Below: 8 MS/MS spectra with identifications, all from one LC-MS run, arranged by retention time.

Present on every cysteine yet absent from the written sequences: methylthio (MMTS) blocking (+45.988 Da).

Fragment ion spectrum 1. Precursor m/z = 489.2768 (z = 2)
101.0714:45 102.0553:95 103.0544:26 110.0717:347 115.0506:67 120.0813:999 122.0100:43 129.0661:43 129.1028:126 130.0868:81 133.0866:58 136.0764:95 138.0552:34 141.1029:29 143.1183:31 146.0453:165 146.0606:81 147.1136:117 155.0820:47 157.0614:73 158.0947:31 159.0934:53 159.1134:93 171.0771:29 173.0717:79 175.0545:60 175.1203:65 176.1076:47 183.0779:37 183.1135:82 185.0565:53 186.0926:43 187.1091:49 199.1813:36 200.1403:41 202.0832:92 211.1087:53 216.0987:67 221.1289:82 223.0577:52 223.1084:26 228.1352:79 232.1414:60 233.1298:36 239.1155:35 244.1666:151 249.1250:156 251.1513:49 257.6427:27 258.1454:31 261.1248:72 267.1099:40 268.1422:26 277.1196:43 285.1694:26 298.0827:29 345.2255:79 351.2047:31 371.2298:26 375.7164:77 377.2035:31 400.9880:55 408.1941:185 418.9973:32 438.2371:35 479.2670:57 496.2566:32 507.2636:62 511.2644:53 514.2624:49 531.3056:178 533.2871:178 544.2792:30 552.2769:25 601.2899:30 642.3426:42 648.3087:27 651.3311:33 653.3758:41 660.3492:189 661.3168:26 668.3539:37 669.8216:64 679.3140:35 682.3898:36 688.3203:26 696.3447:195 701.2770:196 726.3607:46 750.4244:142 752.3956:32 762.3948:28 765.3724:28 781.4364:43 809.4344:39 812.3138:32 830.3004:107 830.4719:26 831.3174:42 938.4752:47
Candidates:
1. INPYFVPK, probable, 90%
Organism: Saccharomyces cerevisiae
Identified fragments: {"120.0813": "immonium F", "408.1941": "int(PYF)", "244.1666": "y2", "750.4244": "y6", "129.1028": "y1-H2O", "147.1136": "y1", "136.0764": "immonium Y", "130.0868": "y1-NH3", "228.1352": "b2", "375.7164": "y6^2", "507.2636": "int(PYFV)", "211.1087": "b2-NH3", "200.1403": "a2", "653.3758": "y5"}

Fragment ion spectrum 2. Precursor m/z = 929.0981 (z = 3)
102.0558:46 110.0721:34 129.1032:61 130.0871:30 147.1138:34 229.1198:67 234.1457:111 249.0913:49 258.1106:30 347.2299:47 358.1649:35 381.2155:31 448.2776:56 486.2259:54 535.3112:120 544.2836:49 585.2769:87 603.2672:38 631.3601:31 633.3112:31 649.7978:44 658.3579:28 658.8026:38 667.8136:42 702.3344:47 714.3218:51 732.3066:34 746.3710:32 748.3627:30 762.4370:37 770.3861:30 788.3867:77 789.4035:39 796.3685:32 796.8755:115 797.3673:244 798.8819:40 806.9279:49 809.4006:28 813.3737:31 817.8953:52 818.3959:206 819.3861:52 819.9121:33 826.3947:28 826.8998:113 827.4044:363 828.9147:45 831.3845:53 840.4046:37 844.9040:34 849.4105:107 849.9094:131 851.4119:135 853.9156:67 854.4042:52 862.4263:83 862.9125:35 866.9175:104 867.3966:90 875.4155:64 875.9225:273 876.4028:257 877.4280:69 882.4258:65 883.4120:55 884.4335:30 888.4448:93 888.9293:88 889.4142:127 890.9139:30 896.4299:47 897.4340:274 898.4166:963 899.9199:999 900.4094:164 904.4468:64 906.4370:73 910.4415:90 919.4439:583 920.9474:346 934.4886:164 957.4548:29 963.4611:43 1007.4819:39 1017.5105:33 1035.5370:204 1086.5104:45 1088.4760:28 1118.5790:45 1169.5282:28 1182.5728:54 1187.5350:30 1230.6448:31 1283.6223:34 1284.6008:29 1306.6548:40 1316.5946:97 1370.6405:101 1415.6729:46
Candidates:
1. IDEQVEKDETEVSTM[Oxidation]TGDNISTLSK, confident, 99%
Organism: Saccharomyces cerevisiae
Identified fragments: {"1035.5370": "y10", "934.4886": "y9", "535.3112": "y5", "234.1457": "y2", "1370.6405": "y13", "1316.5946": "b11", "229.1198": "b2", "129.1032": "y1-H2O", "448.2776": "y4", "1182.5728": "y11", "486.2259": "b4", "714.3218": "b6", "347.2299": "y3", "1415.6729": "b12", "102.0558": "immonium E", "1118.5790": "y11-CH4SO", "1086.5104": "b9", "649.7978": "b11-H2O^2", "1306.6548": "y13-CH4SO", "658.8026": "b11^2", "762.4370": "y7", "358.1649": "b3", "1283.6223": "y12", "147.1138": "y1", "1017.5105": "y10-H2O", "631.3601": "y6-NH3", "633.3112": "y12-H2O^2", "1187.5350": "b10", "130.0871": "y1-NH3", "957.4548": "b8", "1169.5282": "b21^2"}

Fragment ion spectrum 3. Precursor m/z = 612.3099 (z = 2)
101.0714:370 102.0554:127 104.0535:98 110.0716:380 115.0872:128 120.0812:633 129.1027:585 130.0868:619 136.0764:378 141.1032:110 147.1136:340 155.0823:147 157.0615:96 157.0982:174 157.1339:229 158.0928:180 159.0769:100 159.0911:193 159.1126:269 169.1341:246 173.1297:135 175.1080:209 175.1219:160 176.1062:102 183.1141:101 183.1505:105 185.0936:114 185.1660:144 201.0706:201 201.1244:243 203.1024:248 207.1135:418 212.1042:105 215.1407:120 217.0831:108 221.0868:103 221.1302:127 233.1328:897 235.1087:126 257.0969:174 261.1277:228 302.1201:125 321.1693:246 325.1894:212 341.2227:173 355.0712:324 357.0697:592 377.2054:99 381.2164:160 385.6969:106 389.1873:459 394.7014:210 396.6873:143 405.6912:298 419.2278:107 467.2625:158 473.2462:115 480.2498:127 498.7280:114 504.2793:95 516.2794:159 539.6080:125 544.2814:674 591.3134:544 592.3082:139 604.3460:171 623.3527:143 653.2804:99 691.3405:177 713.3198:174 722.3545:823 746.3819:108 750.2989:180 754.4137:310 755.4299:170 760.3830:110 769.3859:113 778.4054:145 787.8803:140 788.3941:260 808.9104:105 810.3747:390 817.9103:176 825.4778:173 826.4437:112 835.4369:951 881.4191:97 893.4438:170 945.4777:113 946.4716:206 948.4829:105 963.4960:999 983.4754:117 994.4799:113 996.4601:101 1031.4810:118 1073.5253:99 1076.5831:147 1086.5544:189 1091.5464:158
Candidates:
1. M[Oxidation]LQLMSETVR, confident, 99%
Organism: Saccharomyces cerevisiae
Identified fragments: {"963.4960": "y8", "835.4369": "y7", "233.1328": "a2", "722.3545": "y6", "591.3134": "y5", "389.1873": "b3", "101.0714": "immonium Q", "261.1277": "b2", "325.1894": "b3-CH4SO", "946.4716": "y8-NH3", "158.0928": "y1-NH3", "175.1219": "y1", "1076.5831": "y9", "102.0554": "immonium E", "473.2462": "y8-H2O^2", "104.0535": "immonium M", "504.2793": "y4"}

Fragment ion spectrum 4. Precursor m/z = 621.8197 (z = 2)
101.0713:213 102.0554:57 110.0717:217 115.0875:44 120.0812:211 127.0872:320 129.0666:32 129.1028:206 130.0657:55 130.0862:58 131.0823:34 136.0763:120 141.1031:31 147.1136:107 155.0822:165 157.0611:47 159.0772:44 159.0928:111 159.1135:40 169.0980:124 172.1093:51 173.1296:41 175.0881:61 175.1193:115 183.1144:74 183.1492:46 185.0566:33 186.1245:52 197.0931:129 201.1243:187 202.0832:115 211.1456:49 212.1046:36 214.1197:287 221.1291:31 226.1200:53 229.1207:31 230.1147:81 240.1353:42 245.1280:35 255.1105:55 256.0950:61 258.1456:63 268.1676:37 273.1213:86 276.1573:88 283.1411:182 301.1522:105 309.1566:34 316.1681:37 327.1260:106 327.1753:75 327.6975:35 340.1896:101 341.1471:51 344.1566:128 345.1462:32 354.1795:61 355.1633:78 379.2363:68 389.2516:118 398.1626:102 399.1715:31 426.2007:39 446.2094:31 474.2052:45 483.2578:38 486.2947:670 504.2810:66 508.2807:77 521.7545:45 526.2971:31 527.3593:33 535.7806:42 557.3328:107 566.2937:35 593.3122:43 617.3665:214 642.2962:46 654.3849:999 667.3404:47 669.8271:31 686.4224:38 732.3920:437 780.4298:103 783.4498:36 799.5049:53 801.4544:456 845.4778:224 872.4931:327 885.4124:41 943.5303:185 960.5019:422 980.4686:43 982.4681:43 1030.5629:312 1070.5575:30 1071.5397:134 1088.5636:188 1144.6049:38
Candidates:
1. GPQDIDLDTIR, confident, 99%
Organism: Saccharomyces cerevisiae
Identified fragments: {"732.3920": "y6", "960.5019": "y8", "127.0872": "a2", "845.4778": "y7", "617.3665": "y5", "101.0713": "immonium Q", "1088.5636": "y9", "283.1411": "b3", "155.0822": "b2", "1071.5397": "y9-NH3", "389.2516": "y3", "175.1193": "y1", "504.2810": "y4", "341.1471": "int(PQD)", "593.3122": "y10^2", "535.7806": "y9-H2O^2", "1070.5575": "y9-H2O"}

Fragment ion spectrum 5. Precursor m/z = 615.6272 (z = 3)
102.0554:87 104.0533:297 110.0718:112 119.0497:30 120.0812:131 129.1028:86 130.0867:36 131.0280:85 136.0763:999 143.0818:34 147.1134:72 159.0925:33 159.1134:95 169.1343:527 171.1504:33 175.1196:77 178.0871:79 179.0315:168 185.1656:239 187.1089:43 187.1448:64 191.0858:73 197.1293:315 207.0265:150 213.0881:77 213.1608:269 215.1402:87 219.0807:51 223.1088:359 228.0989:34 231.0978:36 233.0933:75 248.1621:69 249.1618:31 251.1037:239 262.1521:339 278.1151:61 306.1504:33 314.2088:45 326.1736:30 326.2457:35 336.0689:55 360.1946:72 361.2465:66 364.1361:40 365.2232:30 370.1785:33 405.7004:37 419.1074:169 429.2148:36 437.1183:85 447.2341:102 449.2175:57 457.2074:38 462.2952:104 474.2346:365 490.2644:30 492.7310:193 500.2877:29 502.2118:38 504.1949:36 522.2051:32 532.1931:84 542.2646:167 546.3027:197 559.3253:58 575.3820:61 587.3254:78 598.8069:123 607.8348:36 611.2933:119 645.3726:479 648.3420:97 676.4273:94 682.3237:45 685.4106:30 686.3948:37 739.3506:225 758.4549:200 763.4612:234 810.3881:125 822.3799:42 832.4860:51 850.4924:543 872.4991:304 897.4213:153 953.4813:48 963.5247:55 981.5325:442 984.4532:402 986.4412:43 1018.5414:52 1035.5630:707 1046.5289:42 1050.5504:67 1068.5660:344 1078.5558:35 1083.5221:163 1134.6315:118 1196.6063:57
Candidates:
1. GCETIVLVSSAGAHPDSR, confident, 99%
Organism: Saccharomyces cerevisiae
Identified fragments: {"984.4532": "y10", "474.2346": "y4", "262.1521": "y2", "739.3506": "y7", "492.7310": "y10^2", "419.1074": "b4-H2O", "179.0315": "a2", "542.2646": "y11^2", "1083.5221": "y11", "897.4213": "y9", "207.0265": "b2", "810.3881": "y8", "598.8069": "y12^2", "611.2933": "y5", "110.0718": "immonium H", "648.3420": "y13^2", "102.0554": "immonium E", "437.1183": "b4", "532.1931": "b5-H2O", "175.1196": "y1", "1196.6063": "y12", "449.2175": "y9^2", "336.0689": "b3", "314.2088": "int(TIV)", "682.3237": "y6", "457.2074": "y4-NH3", "405.7004": "y8^2", "326.2457": "int(IVL)", "370.1785": "y7^2", "306.1504": "y5^2"}

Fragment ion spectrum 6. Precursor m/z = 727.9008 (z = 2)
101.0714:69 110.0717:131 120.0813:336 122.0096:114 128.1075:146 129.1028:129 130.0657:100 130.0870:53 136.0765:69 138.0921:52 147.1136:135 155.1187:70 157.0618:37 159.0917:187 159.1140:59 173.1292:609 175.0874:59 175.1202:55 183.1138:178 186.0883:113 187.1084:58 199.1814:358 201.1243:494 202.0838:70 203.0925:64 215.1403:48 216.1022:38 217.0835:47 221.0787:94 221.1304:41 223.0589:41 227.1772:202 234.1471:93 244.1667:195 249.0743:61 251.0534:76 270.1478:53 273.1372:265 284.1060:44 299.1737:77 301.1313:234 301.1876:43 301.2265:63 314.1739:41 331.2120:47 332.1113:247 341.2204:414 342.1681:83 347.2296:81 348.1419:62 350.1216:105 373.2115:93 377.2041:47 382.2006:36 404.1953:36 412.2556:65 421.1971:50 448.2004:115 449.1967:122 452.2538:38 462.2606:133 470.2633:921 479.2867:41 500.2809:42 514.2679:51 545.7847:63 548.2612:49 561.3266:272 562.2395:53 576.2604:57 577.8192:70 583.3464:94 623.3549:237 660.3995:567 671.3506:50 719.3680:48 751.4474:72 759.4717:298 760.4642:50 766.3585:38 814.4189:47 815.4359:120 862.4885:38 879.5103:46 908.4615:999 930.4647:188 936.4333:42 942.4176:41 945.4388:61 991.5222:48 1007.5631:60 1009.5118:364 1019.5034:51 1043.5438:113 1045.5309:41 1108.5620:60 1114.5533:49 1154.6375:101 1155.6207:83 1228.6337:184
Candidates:
1. LLGQIDTMLPPEK, confident, 99%
Organism: Saccharomyces cerevisiae
Identified fragments: {"470.2633": "y4", "199.1814": "a2", "227.1772": "b2", "930.4647": "y8", "1228.6337": "y11", "147.1136": "y1", "129.1028": "y1-H2O", "815.4359": "y7", "1043.5438": "y9", "583.3464": "y5", "373.2115": "y3", "101.0714": "immonium Q", "412.2556": "b4", "130.0870": "y1-NH3", "671.3506": "y12^2", "452.2538": "y4-H2O"}

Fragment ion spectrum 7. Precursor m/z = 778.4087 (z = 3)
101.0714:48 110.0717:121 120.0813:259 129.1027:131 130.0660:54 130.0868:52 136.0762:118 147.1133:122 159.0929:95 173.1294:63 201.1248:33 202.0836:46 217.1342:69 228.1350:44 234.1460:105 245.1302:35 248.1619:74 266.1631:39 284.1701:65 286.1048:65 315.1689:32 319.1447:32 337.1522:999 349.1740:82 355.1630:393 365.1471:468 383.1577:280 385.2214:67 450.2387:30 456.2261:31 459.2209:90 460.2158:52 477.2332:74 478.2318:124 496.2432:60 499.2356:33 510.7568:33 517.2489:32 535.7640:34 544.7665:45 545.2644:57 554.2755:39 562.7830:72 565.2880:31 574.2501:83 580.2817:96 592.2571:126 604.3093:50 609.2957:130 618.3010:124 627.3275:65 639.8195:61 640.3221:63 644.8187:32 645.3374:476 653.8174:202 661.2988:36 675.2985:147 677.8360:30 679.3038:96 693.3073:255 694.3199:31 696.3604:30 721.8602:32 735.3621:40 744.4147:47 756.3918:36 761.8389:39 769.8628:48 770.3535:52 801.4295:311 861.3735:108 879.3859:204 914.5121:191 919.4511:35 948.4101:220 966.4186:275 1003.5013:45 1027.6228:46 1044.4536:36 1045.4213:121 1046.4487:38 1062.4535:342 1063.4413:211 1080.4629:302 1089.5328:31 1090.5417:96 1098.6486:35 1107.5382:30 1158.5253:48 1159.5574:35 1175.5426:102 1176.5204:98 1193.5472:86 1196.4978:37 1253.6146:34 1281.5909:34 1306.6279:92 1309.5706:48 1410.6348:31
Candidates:
1. FPFQVHYTSQALLGVPYTHK, confident, 99%
Organism: Saccharomyces cerevisiae
Identified fragments: {"645.3374": "y5", "801.4295": "y7", "120.0813": "immonium F", "653.8174": "b11^2", "914.5121": "y8", "129.1027": "y1-H2O", "609.2957": "b10-H2O^2", "618.3010": "b10^2", "147.1133": "y1", "110.0717": "immonium H", "136.0762": "immonium Y", "1306.6279": "b11", "217.1342": "a2", "385.2214": "y3", "627.3275": "y5-H2O", "284.1701": "y2", "545.2644": "b9-H2O^2", "130.0868": "y1-NH3", "101.0714": "immonium Q", "744.4147": "y6", "554.2755": "b9^2", "266.1631": "y2-H2O", "756.3918": "b6", "245.1302": "b2", "1098.6486": "y10", "919.4511": "b7", "510.7568": "b8^2", "499.2356": "int(PYTH)", "644.8187": "b11-H2O^2", "1089.5328": "b9-H2O", "1107.5382": "b9"}

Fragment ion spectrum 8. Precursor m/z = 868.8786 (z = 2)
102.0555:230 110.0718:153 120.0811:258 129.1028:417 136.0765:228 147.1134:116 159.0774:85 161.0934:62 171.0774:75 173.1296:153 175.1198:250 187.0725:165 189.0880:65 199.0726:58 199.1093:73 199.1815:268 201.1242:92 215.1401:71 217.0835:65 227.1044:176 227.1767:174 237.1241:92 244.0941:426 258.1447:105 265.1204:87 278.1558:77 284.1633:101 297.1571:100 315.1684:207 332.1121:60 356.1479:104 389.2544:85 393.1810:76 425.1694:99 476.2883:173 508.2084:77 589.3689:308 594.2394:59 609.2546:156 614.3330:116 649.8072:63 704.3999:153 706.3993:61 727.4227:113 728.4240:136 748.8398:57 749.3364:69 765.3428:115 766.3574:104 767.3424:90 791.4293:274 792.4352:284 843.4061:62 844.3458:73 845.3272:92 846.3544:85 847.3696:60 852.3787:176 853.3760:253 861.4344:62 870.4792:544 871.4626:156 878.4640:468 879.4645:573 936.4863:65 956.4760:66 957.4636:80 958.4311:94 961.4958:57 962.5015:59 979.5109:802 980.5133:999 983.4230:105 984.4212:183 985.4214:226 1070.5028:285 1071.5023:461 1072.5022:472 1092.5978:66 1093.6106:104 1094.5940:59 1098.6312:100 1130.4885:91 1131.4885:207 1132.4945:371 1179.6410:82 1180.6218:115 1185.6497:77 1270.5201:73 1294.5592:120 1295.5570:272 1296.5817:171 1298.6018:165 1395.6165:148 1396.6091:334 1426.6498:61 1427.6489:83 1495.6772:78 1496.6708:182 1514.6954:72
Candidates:
1. GEGVTYFMSGVTDDMK, probable, 90%
Organism: Saccharomyces cerevisiae
Identified fragments: {"244.0941": "b3", "129.1028": "y1-H2O", "120.0811": "immonium F", "102.0555": "immonium E", "136.0765": "immonium Y", "852.3787": "y8", "187.0725": "b2", "609.2546": "y5", "147.1134": "y1", "765.3428": "y7", "983.4230": "y9", "1130.4885": "y10", "767.3424": "y14-NH3^2", "159.0774": "a2", "508.2084": "y4", "278.1558": "y2", "393.1810": "y3"}

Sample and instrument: Sample: Saccharomyces cerevisiae. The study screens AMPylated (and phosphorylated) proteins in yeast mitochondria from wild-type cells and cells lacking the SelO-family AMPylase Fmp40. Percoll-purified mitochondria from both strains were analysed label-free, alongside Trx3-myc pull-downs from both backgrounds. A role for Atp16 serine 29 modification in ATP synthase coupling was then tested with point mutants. Sample details: material: mitochondria; method: Orbitrap Exploris 480, DDA positive mode. Enzyme used for proteolysis: trypsin.